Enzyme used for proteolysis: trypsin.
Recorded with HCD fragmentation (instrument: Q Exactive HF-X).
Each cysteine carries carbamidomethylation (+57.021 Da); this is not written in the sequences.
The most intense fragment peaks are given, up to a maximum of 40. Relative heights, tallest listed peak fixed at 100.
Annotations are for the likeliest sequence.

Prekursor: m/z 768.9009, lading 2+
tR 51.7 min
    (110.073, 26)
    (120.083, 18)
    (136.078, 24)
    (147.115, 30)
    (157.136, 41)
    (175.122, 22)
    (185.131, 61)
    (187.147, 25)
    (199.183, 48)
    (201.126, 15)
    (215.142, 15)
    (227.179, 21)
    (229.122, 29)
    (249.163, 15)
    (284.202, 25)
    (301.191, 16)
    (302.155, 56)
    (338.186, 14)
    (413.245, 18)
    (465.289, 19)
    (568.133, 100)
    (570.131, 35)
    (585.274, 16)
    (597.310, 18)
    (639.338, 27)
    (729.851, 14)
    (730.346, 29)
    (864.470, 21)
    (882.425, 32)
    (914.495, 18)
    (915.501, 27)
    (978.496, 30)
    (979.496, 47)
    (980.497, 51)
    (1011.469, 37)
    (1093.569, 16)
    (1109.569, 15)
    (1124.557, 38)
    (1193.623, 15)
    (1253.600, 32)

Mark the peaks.
136.078 = imm Y | 157.136 = a(2) | 175.122 = y(1) | 185.131 = b(2) | 284.202 = b(3) | 338.186 = y(2) | 413.245 = b(4) | 639.338 = y(5) | 882.425 = y(7) | 1011.469 = y(8) | 1124.557 = y(9) | 1253.600 = y(10)

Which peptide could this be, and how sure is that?
ALVELENEGMIYR 0.99

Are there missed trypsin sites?
Missed sites: 0.